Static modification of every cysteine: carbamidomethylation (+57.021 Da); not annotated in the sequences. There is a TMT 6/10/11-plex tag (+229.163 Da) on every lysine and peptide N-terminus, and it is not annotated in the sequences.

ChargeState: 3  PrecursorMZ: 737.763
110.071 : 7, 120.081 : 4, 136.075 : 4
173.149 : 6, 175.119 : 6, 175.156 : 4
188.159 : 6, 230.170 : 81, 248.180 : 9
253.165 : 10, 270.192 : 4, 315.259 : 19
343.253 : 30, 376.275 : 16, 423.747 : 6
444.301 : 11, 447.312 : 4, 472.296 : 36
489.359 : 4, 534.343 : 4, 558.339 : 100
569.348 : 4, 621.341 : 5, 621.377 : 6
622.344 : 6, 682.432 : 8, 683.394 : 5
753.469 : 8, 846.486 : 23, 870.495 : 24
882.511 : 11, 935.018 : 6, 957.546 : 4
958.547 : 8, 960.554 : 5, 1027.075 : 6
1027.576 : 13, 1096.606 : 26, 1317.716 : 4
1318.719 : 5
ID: LEPLAEVDLRPQSSAK
ID confidence: confident
Modified residues: only the fixed ones; Monoisotopic mass: 2210.2676 Da; Explained intensity: 79%; Cleavages seen: 12 of 15; Observed mass: 2210.267 Da; Residues the ladder does not order: V7-D8, L9-R10, P11-Q12
Peak labels:
* 376.275 = y1
* 447.312 = y2
* 534.343 = y3
* 621.377 = y4
* 846.486 = y6
* 423.747 = y6++
* 558.339 = y8++
* 870.495 = y14++
* 935.018 = y15++
* 343.253 = b1
* 472.296 = b2
* 569.348 = b3
* 682.432 = b4
* 753.469 = b5
* 882.511 = b6
* 1096.606 = b8
* 683.394 = b10++
* 315.259 = a1
* 444.301 = a2
* 270.192 = internal LR
* 230.170 = intact tag

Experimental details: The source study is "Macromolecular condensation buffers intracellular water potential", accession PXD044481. Derived from Mus musculus. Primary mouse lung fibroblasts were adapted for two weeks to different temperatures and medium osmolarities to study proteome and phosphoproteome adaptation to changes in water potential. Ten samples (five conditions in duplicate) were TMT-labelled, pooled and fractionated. Proteins were cut into peptides with trypsin. The fragmentation method was HCD, and the measurements were made on Q Exactive.